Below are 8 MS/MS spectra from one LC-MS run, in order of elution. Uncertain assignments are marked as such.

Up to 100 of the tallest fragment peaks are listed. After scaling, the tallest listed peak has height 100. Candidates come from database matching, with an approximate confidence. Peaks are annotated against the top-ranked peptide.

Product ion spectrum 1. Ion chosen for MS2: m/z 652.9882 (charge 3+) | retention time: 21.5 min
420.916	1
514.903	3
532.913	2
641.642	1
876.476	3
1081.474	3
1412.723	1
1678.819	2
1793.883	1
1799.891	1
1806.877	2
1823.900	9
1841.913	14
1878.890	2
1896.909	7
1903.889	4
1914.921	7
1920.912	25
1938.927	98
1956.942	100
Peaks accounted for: 1956.942 is parent; 1841.913 is y14; 1823.900 is y14-H2O; 1081.474 is b9; 876.476 is y6; 1678.819 is b13; 1412.723 is y10
Possible identities:
#1 DSRGEHRQDRRERPY, probability 90%
Theoretical neutral mass: 1955.9423 Da
Precursor error: +0.3 ppm
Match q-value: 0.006

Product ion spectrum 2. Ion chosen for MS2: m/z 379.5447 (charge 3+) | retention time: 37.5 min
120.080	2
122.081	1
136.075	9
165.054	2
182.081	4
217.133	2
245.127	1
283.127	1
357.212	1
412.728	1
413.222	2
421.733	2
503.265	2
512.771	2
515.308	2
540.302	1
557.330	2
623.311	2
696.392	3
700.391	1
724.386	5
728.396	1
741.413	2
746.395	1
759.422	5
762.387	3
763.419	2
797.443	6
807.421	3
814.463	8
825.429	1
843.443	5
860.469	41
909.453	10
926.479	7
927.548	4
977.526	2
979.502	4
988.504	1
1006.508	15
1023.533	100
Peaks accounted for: nothing assigned
Possible identities: unknown

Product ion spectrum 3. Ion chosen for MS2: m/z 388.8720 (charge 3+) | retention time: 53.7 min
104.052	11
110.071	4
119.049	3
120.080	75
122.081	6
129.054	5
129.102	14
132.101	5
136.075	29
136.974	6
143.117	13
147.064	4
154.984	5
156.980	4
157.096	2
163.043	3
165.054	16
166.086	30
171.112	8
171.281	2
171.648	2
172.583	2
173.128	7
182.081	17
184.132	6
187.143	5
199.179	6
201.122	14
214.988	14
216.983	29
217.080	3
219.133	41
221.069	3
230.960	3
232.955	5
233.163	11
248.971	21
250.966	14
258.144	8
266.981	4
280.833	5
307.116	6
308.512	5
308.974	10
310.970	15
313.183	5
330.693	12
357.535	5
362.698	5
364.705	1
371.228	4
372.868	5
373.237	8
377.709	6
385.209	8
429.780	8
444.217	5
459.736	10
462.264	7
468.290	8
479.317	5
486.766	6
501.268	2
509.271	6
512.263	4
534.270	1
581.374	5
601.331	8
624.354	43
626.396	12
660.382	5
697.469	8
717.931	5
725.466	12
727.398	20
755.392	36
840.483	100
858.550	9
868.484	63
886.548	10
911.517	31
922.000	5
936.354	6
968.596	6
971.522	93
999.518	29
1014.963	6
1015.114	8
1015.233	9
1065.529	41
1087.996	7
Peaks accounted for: 840.483 is a7; 971.522 is a8; 120.080 is immonium F; 868.484 is b7; 624.354 is b5; 1065.529 is y8; 755.392 is b6; 166.086 is y1; 999.518 is b8; 727.398 is a6; 104.052 is immonium M
Possible identities:
#1 VPRDRMLMF, probability 40%
#2 another sequence or form, probability 60%

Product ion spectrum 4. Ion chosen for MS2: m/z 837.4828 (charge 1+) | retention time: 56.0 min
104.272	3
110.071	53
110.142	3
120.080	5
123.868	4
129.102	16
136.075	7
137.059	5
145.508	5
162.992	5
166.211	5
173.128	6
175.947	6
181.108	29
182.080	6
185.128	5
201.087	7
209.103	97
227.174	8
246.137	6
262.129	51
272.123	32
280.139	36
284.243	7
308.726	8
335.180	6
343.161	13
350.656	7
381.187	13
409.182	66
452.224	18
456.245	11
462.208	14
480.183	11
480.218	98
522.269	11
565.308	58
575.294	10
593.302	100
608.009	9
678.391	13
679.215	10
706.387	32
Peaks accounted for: 593.302 is b6; 480.218 is b5; 209.103 is b2; 409.182 is b4; 565.308 is a6; 110.071 is immonium H; 280.139 is b3; 272.123 is internal AAE; 706.387 is b7; 181.108 is a2; 452.224 is a5; 462.208 is b5-H2O; 678.391 is a7; 343.161 is internal AAEA; 381.187 is a4; 575.294 is b6-H2O; 227.174 is y2-H2O; 201.087 is internal AE; 185.128 is internal AL
Possible identities:
#1 HAAEALLL, probability 90%
Theoretical neutral mass: 836.4756 Da
Precursor error: -0.1 ppm
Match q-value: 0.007

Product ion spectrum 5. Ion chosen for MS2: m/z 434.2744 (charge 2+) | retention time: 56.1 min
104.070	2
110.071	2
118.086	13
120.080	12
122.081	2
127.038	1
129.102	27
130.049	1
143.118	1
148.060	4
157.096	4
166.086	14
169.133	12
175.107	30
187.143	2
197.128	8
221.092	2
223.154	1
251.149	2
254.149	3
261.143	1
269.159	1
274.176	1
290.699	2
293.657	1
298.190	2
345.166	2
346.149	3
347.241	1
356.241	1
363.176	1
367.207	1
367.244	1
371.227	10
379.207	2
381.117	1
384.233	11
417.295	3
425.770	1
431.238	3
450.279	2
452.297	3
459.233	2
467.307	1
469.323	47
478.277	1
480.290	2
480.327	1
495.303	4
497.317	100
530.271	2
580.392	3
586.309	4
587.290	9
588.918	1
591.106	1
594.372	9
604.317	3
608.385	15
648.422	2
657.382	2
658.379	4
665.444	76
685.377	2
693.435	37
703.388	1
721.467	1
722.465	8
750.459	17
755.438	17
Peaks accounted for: 497.317 is b5; 665.444 is a7; 469.323 is a5; 693.435 is b7; 175.107 is y2; 750.459 is b8; 118.086 is y1; 169.133 is internal PV-CO; 384.233 is b4; 371.227 is y4; 594.372 is b6; 197.128 is internal PV; 722.465 is a8; 157.096 is y2-H2O; 254.149 is internal PVG; 480.290 is b5-NH3; 274.176 is y3; 367.207 is b4-NH3; 356.241 is a4
Possible identities:
#1 RLGGIPVGV, probability 85%
#2 another sequence or form, probability 15%
Theoretical neutral mass: 866.5338 Da
Precursor error: +0.5 ppm

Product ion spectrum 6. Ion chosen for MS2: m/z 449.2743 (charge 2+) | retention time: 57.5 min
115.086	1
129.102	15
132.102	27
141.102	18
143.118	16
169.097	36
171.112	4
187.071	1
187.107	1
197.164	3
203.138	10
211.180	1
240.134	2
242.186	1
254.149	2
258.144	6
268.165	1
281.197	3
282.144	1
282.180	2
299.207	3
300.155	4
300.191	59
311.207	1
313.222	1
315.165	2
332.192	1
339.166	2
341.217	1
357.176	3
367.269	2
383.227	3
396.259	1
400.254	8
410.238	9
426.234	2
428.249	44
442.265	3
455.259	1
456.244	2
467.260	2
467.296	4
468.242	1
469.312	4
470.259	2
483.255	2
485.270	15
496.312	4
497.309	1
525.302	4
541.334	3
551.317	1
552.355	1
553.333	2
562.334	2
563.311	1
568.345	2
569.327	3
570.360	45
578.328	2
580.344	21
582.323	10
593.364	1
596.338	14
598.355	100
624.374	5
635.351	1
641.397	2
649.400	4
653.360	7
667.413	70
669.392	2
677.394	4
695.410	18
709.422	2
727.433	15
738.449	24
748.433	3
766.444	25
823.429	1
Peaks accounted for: 598.355 is b6; 667.413 is a7; 300.191 is y3; 570.360 is a6; 428.249 is b4; 169.097 is internal PA; 132.102 is y1; 766.444 is b8; 738.449 is a8; 580.344 is b6-H2O; 141.102 is internal PA-CO; 695.410 is b7; 143.118 is a2; 485.270 is b5; 727.433 is y7; 203.138 is y2; 410.238 is b4-H2O; 400.254 is a4; 258.144 is internal KE; 677.394 is b7-H2O; 300.155 is internal EGI; 171.112 is b2; 748.433 is b8-H2O; 299.207 is b3; 281.197 is b3-H2O; 240.134 is internal KE-H2O; 315.165 is internal KEG; 467.260 is b5-H2O; 282.180 is b3-NH3; 709.422 is y7-H2O; 282.144 is internal EGI-H2O; 468.242 is b5-NH3; 242.186 is internal LK; 187.071 is internal EG; 268.165 is internal GIP
Possible identities:
#1 GLKEGIPAL, probability 95%
Theoretical neutral mass: 896.5331 Da
Precursor error: +1.0 ppm
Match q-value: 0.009

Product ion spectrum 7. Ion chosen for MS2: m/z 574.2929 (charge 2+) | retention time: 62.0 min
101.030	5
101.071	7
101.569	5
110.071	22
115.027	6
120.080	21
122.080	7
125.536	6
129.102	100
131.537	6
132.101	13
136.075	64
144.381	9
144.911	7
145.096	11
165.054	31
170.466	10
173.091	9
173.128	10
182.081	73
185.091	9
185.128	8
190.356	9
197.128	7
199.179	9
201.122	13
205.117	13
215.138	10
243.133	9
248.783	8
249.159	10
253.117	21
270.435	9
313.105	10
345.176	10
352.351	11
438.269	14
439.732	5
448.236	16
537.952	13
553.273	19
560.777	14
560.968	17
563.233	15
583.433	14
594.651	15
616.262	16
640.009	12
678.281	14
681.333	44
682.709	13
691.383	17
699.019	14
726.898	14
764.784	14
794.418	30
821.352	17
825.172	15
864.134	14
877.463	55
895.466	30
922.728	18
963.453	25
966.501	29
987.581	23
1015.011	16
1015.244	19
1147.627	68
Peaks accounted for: 182.081 is y1; 136.075 is immonium Y; 681.333 is b6; 895.466 is b8; 794.418 is b7; 966.501 is b9; 120.080 is immonium F; 253.117 is y2; 553.273 is b5; 448.236 is b8++; 101.071 is immonium Q
Possible identities:
#1 KGYGFQITAY, probability 90%
Theoretical neutral mass: 1146.5710 Da
Precursor error: +0.3 ppm
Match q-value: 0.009

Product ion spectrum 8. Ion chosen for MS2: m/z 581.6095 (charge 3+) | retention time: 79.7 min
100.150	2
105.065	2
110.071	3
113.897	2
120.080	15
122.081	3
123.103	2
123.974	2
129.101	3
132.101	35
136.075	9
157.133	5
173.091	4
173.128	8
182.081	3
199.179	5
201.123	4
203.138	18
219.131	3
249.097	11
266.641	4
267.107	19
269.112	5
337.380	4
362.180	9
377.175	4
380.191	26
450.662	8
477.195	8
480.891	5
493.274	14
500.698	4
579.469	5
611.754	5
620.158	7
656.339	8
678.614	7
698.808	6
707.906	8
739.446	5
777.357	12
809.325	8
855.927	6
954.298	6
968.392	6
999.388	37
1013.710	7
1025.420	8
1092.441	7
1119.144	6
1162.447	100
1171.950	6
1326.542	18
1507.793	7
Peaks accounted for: nothing assigned
Possible identities: unidentified

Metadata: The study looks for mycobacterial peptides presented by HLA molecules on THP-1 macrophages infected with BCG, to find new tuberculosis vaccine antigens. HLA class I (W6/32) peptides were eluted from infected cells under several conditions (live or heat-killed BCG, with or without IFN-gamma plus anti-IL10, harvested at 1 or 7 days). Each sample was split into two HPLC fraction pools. PMA-differentiated THP-1 cells infected with BCG-GFP; lysis, immunoprecipitation with W6/32 (HLA class I), acid elution, RP-HPLC cleanup into two pooled fractions (odd/even); nanoLC-MS/MS on Orbitrap Fusion Lumos, HCD, searched with no enzyme specificity. Recorded for this sample: organism: Homo sapiens infected with Mycobacterium bovis BCG; strain: THP-1; material: macrophage-like cells (PMA-differentiated); treatment: infection with BCG-GFP; extract: HLA class I-bound peptides (W6/32 immunoprecipitation); fraction: pooled odd HPLC fractions. Enzyme field: none; sample not digested. Spectrometer: Orbitrap Fusion Lumos.